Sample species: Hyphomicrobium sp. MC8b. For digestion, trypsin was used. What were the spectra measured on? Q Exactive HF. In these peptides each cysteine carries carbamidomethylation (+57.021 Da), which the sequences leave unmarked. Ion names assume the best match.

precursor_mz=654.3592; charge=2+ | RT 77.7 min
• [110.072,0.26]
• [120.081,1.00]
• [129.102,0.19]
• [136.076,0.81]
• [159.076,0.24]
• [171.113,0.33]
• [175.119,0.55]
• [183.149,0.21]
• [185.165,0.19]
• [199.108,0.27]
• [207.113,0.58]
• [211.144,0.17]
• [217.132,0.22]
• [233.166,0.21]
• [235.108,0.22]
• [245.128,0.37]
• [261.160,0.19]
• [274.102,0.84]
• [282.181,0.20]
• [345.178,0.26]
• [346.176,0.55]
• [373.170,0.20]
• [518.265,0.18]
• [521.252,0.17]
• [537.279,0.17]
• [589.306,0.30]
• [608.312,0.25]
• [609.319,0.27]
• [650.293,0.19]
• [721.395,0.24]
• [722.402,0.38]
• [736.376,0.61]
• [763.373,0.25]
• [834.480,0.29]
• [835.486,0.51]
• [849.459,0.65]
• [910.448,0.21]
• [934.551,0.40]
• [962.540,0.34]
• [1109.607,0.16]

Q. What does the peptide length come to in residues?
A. Residues: 13.

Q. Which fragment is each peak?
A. 175.119 y1 +R; 518.265 y6; 589.306 y7 +A; 736.376 y8 +F; 849.459 y9 +L; 962.540 y10 +I; 1109.607 y11 +F; 199.108 b2 +TP; 346.176 b3 +F; 171.113 a2; 120.081 Imm-F

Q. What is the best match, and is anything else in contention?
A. TPFILFAASGGAR (prob. 99%)
Likely also present: SFYFLEMNTR (2+), giving 235.108 b2; 521.252 y4; 650.293 y5; 763.373 y6; 910.448 y7